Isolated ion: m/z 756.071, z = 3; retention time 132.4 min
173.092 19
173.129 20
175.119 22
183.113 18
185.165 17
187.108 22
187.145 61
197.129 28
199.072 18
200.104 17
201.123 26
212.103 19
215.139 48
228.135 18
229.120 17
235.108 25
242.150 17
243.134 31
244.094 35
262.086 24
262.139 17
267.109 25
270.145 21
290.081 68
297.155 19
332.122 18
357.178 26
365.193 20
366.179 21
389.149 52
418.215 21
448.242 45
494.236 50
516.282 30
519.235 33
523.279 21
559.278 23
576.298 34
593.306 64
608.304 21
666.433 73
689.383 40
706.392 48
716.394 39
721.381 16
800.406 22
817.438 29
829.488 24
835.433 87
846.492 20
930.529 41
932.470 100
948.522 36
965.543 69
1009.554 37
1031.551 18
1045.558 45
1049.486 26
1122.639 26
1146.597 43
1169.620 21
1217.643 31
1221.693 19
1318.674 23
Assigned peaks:
y2+	262.139
y3+	448.242
y4+	576.298
y5+	689.383
y6+	817.438
y7+	932.470
y8+	1045.558
y8++	523.279
y9+	1146.597
y10+	1217.643
y11+	1318.674
y12++	716.394
b2+	228.135
b3+	365.193
b4+	494.236
b5+	593.306
b5++	297.155
b6+	706.392
b7+	835.433
b7++	418.215
b8+	948.522
y4-NH3+	559.278
y6-NH3+	800.406
b9-H2O+	1031.551
b9-H2O++	516.282
internal-TA	173.092
internal-LT-CO	187.145
internal-LT-H2O	197.129
internal-EV-CO	201.123
internal-LT	215.139
internal-EV	229.120
internal-QL	242.150
internal-IE	243.134
internal-DQ	244.094
internal-HE	267.109
internal-IDQ	357.178
internal-HEV	366.179
Best candidate: VQHEVIELTATIDQLQK(+58.01)DK
Estimated probability: 0.75
Measured neutral mass: 2265.191 Da

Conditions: The study covers Caenorhabditis elegans and Homo sapiens. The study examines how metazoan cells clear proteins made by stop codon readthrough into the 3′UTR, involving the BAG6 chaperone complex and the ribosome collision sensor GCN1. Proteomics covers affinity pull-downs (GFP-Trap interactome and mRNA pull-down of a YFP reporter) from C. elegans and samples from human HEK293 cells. The protease used was trypsin. Acquired on Q Exactive HF with HCD.